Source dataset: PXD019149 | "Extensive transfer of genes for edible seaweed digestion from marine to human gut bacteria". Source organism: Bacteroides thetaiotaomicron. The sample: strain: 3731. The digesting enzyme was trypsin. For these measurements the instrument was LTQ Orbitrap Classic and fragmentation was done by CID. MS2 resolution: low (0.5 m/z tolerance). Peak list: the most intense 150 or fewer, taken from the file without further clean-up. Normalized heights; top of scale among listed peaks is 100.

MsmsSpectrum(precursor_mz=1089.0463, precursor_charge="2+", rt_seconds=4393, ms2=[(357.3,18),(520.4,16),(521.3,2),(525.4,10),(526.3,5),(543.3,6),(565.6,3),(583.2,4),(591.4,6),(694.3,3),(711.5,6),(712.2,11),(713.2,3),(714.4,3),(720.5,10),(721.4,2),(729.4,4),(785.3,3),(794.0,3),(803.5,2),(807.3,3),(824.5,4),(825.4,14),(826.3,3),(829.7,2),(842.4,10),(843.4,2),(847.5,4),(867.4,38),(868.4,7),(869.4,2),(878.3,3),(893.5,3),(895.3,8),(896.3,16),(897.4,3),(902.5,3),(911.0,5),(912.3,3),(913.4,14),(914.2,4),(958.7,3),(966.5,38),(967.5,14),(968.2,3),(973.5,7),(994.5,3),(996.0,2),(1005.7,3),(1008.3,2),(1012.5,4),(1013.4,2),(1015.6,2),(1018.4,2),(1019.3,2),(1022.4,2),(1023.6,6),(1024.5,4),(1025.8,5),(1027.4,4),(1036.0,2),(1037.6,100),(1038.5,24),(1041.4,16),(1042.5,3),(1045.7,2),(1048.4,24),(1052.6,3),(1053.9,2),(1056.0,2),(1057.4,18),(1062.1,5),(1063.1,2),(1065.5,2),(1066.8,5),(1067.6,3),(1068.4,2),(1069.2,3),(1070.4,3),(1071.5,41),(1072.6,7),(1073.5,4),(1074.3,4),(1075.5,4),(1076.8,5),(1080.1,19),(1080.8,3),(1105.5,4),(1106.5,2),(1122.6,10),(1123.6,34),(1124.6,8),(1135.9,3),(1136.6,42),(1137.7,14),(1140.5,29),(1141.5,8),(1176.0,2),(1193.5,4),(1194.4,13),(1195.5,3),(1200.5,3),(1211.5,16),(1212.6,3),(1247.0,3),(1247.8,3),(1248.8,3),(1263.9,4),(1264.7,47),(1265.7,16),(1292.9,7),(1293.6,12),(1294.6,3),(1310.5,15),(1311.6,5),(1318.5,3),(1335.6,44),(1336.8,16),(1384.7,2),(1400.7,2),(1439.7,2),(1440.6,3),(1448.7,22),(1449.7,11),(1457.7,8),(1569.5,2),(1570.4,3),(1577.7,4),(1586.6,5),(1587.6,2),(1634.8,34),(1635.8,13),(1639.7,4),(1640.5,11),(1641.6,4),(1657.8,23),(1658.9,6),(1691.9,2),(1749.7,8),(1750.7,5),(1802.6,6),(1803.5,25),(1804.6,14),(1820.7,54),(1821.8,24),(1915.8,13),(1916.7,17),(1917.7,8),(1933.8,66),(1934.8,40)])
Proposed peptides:
#1 QDLADGELAQVAVM(ox)EAYLPK - 95%
Modifications: oxidation on M14
Chemical formula: C95H153N23O33S
Calculated monoisotopic mass: 2176.0722 Da
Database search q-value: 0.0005
Order not shown by the fragments: Q1-A4, L18-K20
Marked peaks: 1037.6 (y9+) | 1933.8 (y18+ or b18+) | 1820.7 (y17+ or b17+) | 1264.7 (y11+) | 1335.6 (y12+) | 1136.6 (y10+) | 867.4 (y7+) | 966.5 (y8+) | 1123.6 (b11-NH3+) | 1634.8 (y15+) | 1140.5 (b11+) | 1038.5 (y9+ iso1) | 1657.8 (b16+) | 1448.7 (y13+) | 1080.1 (precursor-H2O++) | 357.3 (y3+) | 1265.7 (y11+ iso1) | 1211.5 (b12+) | 1041.4 (b10+) | 1336.8 (y12+ iso1) | 520.4 (y4+) | 896.3 (b9-NH3+) | 1310.5 (b13+) | 825.4 (b8-NH3+) | 1137.7 (y10+ iso1) | 913.4 (b9+) | 1635.8 (y15+ iso1) | 1293.6 (b13-NH3+) | 712.2 (b7-NH3+) | 1449.7 (y13+ iso1) | 842.4 (b8+) | 1122.6 (b11-H2O+) | 720.5 (y6+) | 1124.6 (b11-NH3+ iso1) | 1749.7 (y16+) | 1141.5 (b11+ iso1) | 1457.7 (b14+) | 895.3 (b9-H2O+) | 868.4 (y7+ iso1) | 1658.9 (b16+ iso1) | 543.3 (b5+) | 591.4 (y5+) | 1750.7 (y16+ iso1) | 1311.6 (b13+ iso1) | 1577.7 (y14+) | 824.5 (b8-H2O+) | 1193.5 (b12-H2O+) | 583.2 (b6-NH3+) | 914.2 (b9+ iso1) | 1639.7 (b16-H2O+) | 1294.6 (b13-NH3+ iso1) | 1042.5 (b10+ iso1) | 1440.6 (b14-NH3+) | 897.4 (b9-NH3+ iso1) | 713.2 (b7-NH3+ iso1) | 826.3 (b8-NH3+ iso1) | 1212.6 (b12+ iso1) | 1439.7 (b14-H2O+) | 721.4 (y6+ iso1) | 521.3 (y4+ iso1) | 843.4 (b8+ iso1)